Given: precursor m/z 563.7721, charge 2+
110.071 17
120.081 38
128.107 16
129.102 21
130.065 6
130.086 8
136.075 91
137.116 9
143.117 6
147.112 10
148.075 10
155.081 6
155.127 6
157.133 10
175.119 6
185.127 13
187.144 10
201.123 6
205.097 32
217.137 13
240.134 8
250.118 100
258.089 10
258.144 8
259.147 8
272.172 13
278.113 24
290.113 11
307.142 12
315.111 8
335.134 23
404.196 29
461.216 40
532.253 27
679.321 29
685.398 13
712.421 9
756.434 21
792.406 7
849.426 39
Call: [Carbamidomethyl]-GYGLFAGPC[Carbamidomethyl]K
Probability: 0.65
Neutral mass: 1125.530 Da
Peak labels: {"120.081": "F immonium", "129.102": "y1-H2O", "130.086": "y1-NH3", "136.075": "Y immonium", "147.112": "y1", "155.081": "internal-GP", "250.118": "a2", "258.089": "internal-PC[Carbamidomethyl]", "278.113": "b2", "290.113": "y2-NH3", "307.142": "y2", "315.111": "internal-GPC[Carbamidomethyl]", "335.134": "b3", "404.196": "y3", "461.216": "y4", "532.253": "y5", "679.321": "y6", "792.406": "y7", "849.426": "y8"}

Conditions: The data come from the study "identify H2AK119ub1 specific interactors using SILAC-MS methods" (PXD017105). The sample is from Homo sapiens. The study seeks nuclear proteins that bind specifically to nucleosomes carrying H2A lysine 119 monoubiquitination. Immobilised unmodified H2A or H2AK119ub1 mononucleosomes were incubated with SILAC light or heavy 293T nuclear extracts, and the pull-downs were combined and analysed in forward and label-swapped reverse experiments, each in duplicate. Conditions of this sample: strain: HEK293T; material: nuclear extract pull-down; extract: mononucleosome pull-down, in-gel digest; bait: H2AK119ub1 mononucleosome and unmodified H2A mononucleosome mixed. Peptides were generated by digestion with trypsin. Precursors were fragmented using HCD; instrument: Q Exactive.